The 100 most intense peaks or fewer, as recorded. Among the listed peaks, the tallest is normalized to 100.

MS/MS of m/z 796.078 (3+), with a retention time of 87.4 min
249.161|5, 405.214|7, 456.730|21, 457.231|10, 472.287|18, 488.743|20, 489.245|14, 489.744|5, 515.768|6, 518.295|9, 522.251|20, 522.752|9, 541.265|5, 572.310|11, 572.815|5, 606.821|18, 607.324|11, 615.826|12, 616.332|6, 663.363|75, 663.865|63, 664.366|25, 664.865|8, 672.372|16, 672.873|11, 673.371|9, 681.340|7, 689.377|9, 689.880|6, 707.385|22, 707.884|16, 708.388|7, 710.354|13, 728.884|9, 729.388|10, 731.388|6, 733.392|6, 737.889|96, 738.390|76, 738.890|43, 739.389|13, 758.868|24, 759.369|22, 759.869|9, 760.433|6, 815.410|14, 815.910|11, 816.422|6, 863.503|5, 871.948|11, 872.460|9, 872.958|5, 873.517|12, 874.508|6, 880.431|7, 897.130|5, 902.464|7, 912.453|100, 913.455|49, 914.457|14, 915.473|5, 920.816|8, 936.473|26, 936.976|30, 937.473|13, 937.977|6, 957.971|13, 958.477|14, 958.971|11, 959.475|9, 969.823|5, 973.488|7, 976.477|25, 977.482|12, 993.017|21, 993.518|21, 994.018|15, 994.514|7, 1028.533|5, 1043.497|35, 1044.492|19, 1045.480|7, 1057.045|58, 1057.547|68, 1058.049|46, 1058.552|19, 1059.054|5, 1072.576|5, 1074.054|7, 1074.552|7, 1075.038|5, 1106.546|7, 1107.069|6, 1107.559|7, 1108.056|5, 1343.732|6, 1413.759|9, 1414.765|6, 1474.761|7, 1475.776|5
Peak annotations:
456.73 → y8++
457.23 → y8++ 13C
472.29 → y4+
515.77 → b9++
522.25 → y9++
522.75 → y9++ 13C
572.31 → b10++
572.82 → b10++ 13C
606.82 → b11-H2O++
607.32 → b11-H2O++ 13C
615.83 → b11++
616.33 → b11++ 13C
663.36 → b12-H2O++
663.87 → b12-H2O++ 13C
664.37 → b12-H2O++ 13C2
664.87 → b12-H2O++ 13C3
672.37 → b12++
672.87 → b12++ 13C
673.37 → b12++ 13C2
728.88 → b13-H2O++
729.39 → b13-H2O++ 13C
737.89 → b13++
738.39 → b13++ 13C
738.89 → b13++ 13C2
739.39 → b13++ 13C3
815.41 → y7+
912.45 → y8+
913.46 → y8+ 13C
914.46 → y8+ 13C2
957.97 → b17++
958.48 → b17++ 13C
958.97 → b17++ 13C2
959.48 → b17++ 13C3
976.48 → y18-H2O++
1043.50 → y9+
1044.49 → y9+ 13C
1106.55 → b20++
1343.73 → b12+
1474.76 → b13+
1475.78 → b13+ 13C
First choice: RLFQDGAELISIMPNDNPSIR
Posterior probability: 0.90
Next best: n/a
Mods: none
Elemental formula: C103H168N30O33S
Backbone bonds with an ion: 8 of 20
Order taken from the database: R1-L9, N15-N17, P18-I20

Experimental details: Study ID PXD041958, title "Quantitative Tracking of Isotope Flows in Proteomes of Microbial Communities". Recorded for this sample: organism: acid mine drainage microbial community; material: biofilm; time: time point 0; setting: laboratory bioreactor, 40 °C, aerobic. Cleaved with trypsin. Which instrument and fragmentation? LTQ Orbitrap Velos and CID.